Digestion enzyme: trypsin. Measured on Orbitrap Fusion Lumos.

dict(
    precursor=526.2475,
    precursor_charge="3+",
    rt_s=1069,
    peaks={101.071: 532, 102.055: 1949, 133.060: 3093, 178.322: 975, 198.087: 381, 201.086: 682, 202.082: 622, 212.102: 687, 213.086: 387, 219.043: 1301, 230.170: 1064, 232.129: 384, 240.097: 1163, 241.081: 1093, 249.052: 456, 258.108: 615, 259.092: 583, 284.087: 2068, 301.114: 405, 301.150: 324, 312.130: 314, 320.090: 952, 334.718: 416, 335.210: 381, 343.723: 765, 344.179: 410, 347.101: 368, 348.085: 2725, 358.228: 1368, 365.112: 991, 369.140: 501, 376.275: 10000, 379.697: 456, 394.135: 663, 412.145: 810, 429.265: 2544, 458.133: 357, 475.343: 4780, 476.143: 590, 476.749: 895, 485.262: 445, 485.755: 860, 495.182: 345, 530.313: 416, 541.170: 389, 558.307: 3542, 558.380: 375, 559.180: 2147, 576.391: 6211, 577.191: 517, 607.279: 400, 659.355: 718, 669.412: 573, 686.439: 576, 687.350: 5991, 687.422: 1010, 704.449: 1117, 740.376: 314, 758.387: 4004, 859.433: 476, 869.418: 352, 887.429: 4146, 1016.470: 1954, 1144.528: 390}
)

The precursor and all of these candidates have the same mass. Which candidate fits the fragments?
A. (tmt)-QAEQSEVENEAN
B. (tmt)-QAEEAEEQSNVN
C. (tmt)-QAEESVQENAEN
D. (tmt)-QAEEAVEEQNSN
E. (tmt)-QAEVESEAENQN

B, that is, (tmt)-QAEEAEEQSNVN. Counting the matched b and y ions gives 4 for A, 10 for B, 5 for C, 6 for D and 4 for E.

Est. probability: 99%
Fragment matches: 133.06 [y1 +N]; 232.13 [y2 +V]; 358.23 [b1 +(tmt)-Q]; 429.27 [b2 +A]; 558.31 [b3 +E]; 687.35 [b4 +E]; 758.39 [b5 +A]; 887.43 [b6 +E]; 1016.47 [b7 +E]; 1144.53 [b8 +Q]; 740.38 [b5-H2O]; 869.42 [b6-H2O]; 530.31 [a3]; 659.36 [a4]; 859.43 [a6]; 301.15 [internal SNV]; 101.07 [immonium Q]; 102.06 [immonium E]; 230.17 [whole tag]